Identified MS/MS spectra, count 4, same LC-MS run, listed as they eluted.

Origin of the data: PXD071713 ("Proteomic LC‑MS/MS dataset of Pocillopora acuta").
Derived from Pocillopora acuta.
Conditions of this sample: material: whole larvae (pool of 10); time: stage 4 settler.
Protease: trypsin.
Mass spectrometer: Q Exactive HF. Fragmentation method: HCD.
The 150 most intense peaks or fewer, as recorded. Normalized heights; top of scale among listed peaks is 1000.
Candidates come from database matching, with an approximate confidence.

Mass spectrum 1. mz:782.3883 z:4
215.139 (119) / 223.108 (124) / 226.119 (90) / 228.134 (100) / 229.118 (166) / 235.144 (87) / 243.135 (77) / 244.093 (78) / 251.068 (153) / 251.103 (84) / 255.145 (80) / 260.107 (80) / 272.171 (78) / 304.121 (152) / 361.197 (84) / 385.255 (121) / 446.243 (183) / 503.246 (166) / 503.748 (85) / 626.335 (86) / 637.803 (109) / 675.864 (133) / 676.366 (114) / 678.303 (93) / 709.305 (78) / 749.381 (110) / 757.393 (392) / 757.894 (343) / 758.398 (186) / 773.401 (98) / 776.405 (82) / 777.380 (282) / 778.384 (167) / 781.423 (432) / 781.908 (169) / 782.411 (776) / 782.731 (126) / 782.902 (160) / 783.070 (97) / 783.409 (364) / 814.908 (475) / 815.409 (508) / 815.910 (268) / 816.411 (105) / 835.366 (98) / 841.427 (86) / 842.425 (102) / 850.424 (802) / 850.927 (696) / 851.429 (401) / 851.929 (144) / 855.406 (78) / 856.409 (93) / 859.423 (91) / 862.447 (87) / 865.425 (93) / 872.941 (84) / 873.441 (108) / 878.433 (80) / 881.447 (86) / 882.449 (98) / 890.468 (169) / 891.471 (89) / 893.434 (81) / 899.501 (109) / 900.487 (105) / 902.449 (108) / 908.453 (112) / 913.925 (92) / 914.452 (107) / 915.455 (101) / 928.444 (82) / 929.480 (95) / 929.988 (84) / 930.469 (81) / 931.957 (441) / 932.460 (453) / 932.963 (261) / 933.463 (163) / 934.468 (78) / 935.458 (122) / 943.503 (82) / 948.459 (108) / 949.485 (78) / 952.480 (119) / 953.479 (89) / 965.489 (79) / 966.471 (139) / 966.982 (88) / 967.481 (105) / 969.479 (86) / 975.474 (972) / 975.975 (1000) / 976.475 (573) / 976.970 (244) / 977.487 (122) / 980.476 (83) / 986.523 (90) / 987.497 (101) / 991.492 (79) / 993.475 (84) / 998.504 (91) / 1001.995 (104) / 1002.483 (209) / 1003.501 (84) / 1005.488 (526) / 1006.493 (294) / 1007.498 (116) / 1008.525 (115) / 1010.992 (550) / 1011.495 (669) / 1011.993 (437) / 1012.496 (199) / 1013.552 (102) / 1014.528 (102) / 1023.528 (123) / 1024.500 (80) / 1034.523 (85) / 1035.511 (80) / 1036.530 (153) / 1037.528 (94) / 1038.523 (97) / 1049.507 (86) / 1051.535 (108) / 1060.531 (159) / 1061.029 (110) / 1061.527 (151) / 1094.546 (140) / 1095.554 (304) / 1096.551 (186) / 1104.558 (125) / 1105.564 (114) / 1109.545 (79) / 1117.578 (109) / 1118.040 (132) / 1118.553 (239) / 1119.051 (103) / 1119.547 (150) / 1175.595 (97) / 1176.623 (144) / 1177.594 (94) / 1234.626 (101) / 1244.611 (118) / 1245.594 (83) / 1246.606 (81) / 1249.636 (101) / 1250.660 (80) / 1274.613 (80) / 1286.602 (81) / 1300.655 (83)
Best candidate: YKQEEVLDVASYADYVRPYSFSELPR selected as M+2
ID confidence: 99%
Intensity explained: 64%; Backbone bonds with an ion: 18 of 25; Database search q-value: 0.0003; Observed mass: 3125.524 Da (M+2 peak)
What each peak is: 215.139 [internal EL-CO], 223.108 [internal SY-CO], 229.118 [internal EV], 243.135 [internal EL], 251.103 [internal SY], 255.145 [y2-NH3], 272.171 [y2], 385.255 [y3], 503.246 [b8++], 503.748 [b8++ M+1], 626.335 [y10++], 675.864 [y11++], 676.366 [y11++ M+1], 678.303 [b5], 749.381 [a6], 757.393 [y12++], 757.894 [y12++ M+1], 758.398 [y12++ M+2], 777.380 [b6], 778.384 [b6 M+1], 814.908 [y13++], 815.409 [y13++ M+1], 815.910 [y13++ M+2], 816.411 [y13++ M+3], 841.427 [y14-H2O++], 850.424 [y14++], 850.927 [y14++ M+1], 851.429 [y14++ M+2], 851.929 [y14++ M+3], 859.423 [y22+++], 873.441 [b7-NH3], 890.468 [b7], 891.471 [b7 M+1], 902.449 [y23+++], 928.444 [b16-H2O++], 931.957 [y15++], 932.460 [y15++ M+1], 932.963 [y15++ M+2], 933.463 [y15++ M+3], 966.471 [y16-H2O++], 975.474 [y16++], 975.975 [y16++ M+1], 976.475 [y16++ M+2], 976.970 [y16++ M+3], 980.476 [y8-H2O], 998.504 [y8], 1001.995 [y17-H2O++], 1002.483 [y17-NH3++], 1005.488 [b8], 1006.493 [b8 M+1], 1007.498 [b8 M+2], 1010.992 [y17++], 1011.495 [y17++ M+1], 1011.993 [y17++ M+2], 1012.496 [y17++ M+3], 1051.535 [y18-H2O++], 1060.531 [y18++], 1061.029 [y18++ M+1], 1061.527 [y18++ M+2], 1095.554 [y9], 1096.551 [y9 M+1], 1104.558 [b9], 1105.564 [b9 M+1], 1109.545 [y19-NH3++], 1118.040 [y19++], 1175.595 [b10], 1234.626 [y10-NH3], 1244.611 [b11-H2O], 1245.594 [b11-NH3], 1246.606 [b11-NH3 M+1]

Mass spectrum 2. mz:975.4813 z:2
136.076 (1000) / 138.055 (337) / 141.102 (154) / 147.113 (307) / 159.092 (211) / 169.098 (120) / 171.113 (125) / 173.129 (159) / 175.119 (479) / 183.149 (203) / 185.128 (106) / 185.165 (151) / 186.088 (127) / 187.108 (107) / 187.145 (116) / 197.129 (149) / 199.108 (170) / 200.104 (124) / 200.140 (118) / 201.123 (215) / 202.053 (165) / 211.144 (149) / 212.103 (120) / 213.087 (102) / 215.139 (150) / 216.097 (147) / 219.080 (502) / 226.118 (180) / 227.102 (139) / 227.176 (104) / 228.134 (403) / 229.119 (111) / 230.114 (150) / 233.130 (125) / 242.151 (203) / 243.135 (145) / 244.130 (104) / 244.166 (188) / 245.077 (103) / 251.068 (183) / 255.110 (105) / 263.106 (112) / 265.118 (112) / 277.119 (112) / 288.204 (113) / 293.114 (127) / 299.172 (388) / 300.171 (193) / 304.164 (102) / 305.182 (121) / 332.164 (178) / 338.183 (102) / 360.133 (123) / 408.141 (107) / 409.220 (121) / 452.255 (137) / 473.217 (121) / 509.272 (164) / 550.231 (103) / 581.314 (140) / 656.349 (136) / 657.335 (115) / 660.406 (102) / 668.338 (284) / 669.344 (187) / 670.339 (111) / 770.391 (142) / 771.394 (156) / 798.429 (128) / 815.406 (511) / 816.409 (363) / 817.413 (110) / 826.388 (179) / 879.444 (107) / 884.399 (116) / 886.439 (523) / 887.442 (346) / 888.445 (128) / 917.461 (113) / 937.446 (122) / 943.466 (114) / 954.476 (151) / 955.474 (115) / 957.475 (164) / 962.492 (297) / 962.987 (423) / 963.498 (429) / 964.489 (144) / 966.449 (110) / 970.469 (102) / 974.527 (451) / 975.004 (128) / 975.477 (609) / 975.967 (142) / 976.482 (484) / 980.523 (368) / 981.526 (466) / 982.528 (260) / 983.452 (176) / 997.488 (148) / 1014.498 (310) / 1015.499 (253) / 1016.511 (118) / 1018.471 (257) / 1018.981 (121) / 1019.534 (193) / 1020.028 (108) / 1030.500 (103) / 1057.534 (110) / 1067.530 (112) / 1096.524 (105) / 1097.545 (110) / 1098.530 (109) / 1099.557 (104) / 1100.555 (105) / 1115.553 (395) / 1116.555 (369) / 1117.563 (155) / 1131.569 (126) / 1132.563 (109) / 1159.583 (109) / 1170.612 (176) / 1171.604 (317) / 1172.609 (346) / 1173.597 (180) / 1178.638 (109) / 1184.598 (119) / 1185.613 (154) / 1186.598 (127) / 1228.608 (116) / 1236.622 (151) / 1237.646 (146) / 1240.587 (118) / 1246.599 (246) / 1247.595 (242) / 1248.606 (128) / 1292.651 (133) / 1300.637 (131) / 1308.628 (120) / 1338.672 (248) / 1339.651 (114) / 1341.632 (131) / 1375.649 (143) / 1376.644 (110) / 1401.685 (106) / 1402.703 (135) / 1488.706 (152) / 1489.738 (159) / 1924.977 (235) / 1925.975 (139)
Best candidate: AM(+15.99)IQSTDGFPLNFGFTGK selected as M+3
ID confidence: 85%
Intensity explained: 11%; Backbone bonds with an ion: 10 of 17; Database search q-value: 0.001; Observed mass: 1948.948 Da (M+3 peak)
What each peak is: 147.113 [y1], 187.108 [y2-NH3], 219.080 [b2], 305.182 [y3], 332.164 [b3], 452.255 [y4], 509.272 [y5], 656.349 [y6], 770.391 [y7], 771.394 [y7 M+1], 980.523 [y9], 981.526 [y9 M+1], 982.528 [y9 M+2], 1184.598 [y11]

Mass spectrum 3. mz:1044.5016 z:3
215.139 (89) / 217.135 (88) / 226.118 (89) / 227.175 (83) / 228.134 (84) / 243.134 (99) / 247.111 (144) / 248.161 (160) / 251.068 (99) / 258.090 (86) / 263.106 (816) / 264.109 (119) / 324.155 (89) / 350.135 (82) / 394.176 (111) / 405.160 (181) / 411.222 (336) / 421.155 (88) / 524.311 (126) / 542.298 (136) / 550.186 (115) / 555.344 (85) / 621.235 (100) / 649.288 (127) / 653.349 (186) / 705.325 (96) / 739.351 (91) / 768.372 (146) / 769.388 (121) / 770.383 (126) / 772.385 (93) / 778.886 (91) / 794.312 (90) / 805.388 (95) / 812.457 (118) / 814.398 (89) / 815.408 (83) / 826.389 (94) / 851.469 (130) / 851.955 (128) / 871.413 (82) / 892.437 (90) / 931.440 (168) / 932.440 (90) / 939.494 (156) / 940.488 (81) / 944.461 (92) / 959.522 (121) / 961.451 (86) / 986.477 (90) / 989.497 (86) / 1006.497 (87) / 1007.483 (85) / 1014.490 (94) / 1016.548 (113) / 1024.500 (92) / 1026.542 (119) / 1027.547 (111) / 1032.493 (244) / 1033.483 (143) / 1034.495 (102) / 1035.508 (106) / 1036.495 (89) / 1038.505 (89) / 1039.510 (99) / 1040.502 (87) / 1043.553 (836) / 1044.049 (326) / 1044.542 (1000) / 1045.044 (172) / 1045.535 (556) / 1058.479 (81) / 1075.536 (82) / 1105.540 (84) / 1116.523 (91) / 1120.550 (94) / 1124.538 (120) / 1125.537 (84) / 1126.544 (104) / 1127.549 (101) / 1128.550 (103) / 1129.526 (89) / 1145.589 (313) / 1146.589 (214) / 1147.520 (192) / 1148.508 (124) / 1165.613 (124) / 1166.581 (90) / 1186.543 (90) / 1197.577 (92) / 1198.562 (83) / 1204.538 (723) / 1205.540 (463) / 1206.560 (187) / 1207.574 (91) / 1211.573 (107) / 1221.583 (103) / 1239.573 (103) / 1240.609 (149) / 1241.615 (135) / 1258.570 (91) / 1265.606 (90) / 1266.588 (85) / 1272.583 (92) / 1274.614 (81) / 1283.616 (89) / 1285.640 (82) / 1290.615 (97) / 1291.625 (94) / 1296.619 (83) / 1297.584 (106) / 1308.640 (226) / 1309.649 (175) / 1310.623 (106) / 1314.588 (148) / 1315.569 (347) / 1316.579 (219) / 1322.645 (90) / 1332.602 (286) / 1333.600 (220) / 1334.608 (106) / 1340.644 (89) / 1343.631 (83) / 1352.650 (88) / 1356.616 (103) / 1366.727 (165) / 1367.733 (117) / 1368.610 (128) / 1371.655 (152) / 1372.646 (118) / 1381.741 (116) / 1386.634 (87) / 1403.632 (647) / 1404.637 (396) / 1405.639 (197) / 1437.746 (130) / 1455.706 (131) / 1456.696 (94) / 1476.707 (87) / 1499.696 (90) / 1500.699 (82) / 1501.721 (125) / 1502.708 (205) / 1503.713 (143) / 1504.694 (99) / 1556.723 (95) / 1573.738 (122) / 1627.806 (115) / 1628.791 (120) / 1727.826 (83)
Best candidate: ALKLEQEFGEYFTAVAQGDTYDEIYTK selected as M+2
ID confidence: 99%
Intensity explained: 39%; Backbone bonds with an ion: 20 of 26; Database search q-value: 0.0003; Observed mass: 3130.483 Da (M+2 peak)
What each peak is: 215.139 [internal LE-CO], 243.134 [internal LE], 248.161 [y2], 350.135 [internal GEY], 411.222 [y3], 524.311 [y4], 555.344 [b5], 653.349 [y5], 768.372 [y6], 770.383 [b13-NH3++], 778.886 [b13++], 805.388 [b14-H2O++], 812.457 [b7], 814.398 [b14++], 931.440 [y7], 932.440 [y7 M+1], 959.522 [b8], 1014.490 [y8-H2O], 1016.548 [b9], 1032.493 [y8], 1128.550 [b10-NH3], 1129.526 [y9-H2O], 1145.589 [b10], 1146.589 [b10 M+1], 1147.520 [y9], 1186.543 [y10-H2O], 1204.538 [y10], 1205.540 [y10 M+1], 1290.615 [b11-H2O], 1291.625 [b11-H2O M+1], 1308.640 [b11], 1309.649 [b11 M+1], 1314.588 [y11-H2O], 1315.569 [y11-NH3], 1316.579 [y11-NH3 M+1], 1332.602 [y11], 1333.600 [y11 M+1], 1334.608 [y11 M+2], 1386.634 [y12-NH3], 1403.632 [y12], 1404.637 [y12 M+1], 1405.639 [y12 M+2], 1455.706 [b12], 1502.708 [y13], 1503.713 [y13 M+1], 1556.723 [y14-NH3], 1573.738 [y14], 1627.806 [b14]

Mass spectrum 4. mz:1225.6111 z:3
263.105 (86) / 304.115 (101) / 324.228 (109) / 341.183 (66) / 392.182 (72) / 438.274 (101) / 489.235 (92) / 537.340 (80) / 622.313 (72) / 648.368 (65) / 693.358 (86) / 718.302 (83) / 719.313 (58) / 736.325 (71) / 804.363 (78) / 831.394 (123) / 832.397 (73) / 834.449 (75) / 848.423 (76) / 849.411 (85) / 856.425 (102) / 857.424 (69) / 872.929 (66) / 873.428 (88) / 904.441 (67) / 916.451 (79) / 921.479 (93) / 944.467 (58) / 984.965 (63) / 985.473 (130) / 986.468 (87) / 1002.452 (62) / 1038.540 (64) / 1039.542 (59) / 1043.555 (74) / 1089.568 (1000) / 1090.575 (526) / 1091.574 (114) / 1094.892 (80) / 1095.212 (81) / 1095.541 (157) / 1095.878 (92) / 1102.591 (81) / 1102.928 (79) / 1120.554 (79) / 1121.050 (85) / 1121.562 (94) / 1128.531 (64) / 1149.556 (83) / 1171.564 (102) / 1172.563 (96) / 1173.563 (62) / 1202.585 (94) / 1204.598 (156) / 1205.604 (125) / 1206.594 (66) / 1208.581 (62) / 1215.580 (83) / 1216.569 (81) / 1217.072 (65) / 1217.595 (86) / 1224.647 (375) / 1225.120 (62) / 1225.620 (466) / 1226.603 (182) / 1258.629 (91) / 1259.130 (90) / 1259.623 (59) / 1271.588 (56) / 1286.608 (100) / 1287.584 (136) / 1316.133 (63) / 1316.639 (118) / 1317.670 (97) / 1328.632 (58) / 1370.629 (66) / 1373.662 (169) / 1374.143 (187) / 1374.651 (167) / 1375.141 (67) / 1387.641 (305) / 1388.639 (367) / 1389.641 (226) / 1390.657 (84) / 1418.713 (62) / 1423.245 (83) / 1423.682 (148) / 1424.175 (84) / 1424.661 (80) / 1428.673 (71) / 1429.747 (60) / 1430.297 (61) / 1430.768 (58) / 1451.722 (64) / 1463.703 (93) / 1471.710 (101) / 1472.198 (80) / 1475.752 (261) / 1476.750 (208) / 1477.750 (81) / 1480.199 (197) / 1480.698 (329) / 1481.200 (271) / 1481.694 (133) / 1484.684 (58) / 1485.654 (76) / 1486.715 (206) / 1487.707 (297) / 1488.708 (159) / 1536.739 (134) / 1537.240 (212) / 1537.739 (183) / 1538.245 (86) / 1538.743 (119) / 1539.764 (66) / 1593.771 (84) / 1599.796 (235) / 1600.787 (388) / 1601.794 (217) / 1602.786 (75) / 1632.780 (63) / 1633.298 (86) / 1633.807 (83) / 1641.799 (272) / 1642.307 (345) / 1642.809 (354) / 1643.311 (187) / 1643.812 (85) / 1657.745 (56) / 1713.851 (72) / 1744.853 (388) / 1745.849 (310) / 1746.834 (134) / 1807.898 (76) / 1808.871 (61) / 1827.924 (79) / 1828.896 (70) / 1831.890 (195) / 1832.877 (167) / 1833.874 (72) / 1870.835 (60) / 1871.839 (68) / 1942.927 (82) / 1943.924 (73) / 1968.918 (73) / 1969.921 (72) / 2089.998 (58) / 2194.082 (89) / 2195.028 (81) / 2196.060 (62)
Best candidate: DLYPLLNVDDLYGTLHSPGDGTIDPASWATSLTR selected as M+1
ID confidence: 99%
Intensity explained: 45%; Backbone bonds with an ion: 20 of 33; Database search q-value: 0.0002; Observed mass: 3673.811 Da (M+1 peak)
What each peak is: 324.228 [internal PLL], 392.182 [b3], 438.274 [internal PLLN], 489.235 [b4], 537.340 [internal PLLNV], 648.368 [y6], 834.449 [y7], 872.929 [y17++], 873.428 [y17++ M+1], 904.441 [y8-NH3], 916.451 [y18++], 921.479 [y8], 984.965 [y19++], 985.473 [y19++ M+1], 1043.555 [b9], 1089.568 [y10], 1090.575 [y10 M+1], 1091.574 [y10 M+2], 1120.554 [y22++], 1121.050 [y22++ M+1], 1128.531 [b21++], 1204.598 [y11], 1205.604 [y11 M+1], 1258.629 [y24++], 1259.130 [y24++ M+1], 1259.623 [y24++ M+2], 1317.670 [y12], 1373.662 [y26++], 1418.713 [y13], 1471.710 [y28-NH3++], 1475.752 [y14], 1476.750 [y14 M+1], 1477.750 [y14 M+2], 1480.199 [y28++], 1480.698 [y28++ M+1], 1481.200 [y28++ M+2], 1481.694 [y28++ M+3], 1536.739 [y29++], 1537.240 [y29++ M+1], 1537.739 [y29++ M+2], 1538.245 [y29++ M+3], 1599.796 [b30++], 1632.780 [y31-H2O++], 1641.799 [y31++], 1642.307 [y31++ M+1], 1642.809 [y31++ M+2], 1643.311 [y31++ M+3], 1744.853 [y17], 1745.849 [y17 M+1], 1831.890 [y18], 1968.918 [y19], 1969.921 [y19 M+1]